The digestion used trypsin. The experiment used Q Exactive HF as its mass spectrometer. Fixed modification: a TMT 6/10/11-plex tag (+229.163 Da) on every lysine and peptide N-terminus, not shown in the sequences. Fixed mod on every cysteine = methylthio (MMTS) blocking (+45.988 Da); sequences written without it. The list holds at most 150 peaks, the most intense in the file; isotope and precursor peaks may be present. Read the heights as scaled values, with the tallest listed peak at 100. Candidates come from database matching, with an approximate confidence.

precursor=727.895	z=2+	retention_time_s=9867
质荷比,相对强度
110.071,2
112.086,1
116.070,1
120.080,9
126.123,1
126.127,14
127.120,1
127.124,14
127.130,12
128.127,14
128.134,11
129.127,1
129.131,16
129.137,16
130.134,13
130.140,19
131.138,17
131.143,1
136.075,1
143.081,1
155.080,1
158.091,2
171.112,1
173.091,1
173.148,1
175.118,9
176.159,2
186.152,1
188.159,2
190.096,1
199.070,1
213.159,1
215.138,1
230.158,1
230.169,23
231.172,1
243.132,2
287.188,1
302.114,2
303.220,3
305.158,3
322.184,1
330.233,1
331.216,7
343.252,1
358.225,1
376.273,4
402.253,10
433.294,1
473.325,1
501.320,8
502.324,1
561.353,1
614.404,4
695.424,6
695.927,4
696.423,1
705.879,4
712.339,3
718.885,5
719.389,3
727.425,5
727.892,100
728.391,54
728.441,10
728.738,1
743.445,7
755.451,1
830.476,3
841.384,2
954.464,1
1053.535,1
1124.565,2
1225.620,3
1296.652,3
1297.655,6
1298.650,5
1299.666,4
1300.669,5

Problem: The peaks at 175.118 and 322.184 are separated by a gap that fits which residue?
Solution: The difference is 147.066, which corresponds to phenylalanine (F), residue mass 147.068.

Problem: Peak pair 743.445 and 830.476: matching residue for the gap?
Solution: A difference of 87.031 is observed; it matches serine (S), residue mass 87.032.

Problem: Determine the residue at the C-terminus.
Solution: Arginine, R.

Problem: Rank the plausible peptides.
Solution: TAVLESMTAFR
Certainty: 99%

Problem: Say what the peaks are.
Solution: imm. R-NH3 112.086; imm. F 120.080; reporter 126.123; reporter 126.127; reporter 127.120; reporter 127.124; reporter 127.130; reporter 128.127; reporter 128.134; reporter 129.127; reporter 129.131; reporter 129.137; reporter 130.134; reporter 130.140; reporter 131.138; reporter 131.143; internal TA-H2O 155.080; y1-NH3 158.091; internal AV 171.112; internal TA 173.091; y1 175.118; internal VL 213.159; internal LE-CO 215.138; tag ion 230.169; tag ion isotope 231.172; internal LE 243.132; a1 303.220; y2-NH3 305.158; y2 322.184; b1 331.216; b2 402.253; a3 473.325; b3 501.320; b3 isotope 502.324; b4 614.404; y6 712.339; p-H2O++ 718.885; p-H2O++ isotope 719.389; p++ 727.892; p++ isotope 728.391; b5 743.445; b6 830.476; y7 841.384; y8 954.464; y9 1053.535; y10 1124.565

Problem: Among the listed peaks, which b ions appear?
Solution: b1, b2, b3, b4, b5 and b6.

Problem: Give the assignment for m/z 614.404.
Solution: m/z 614.404 corresponds to b4, i.e. the first 4 residues (TAVL), charge 1+.

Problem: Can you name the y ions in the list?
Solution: y1, y2, y6, y7, y8, y9 and y10.

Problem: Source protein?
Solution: Delta-aminolevulinic acid dehydratase (Alad, P06214, Rattus norvegicus), residues 298 to 308.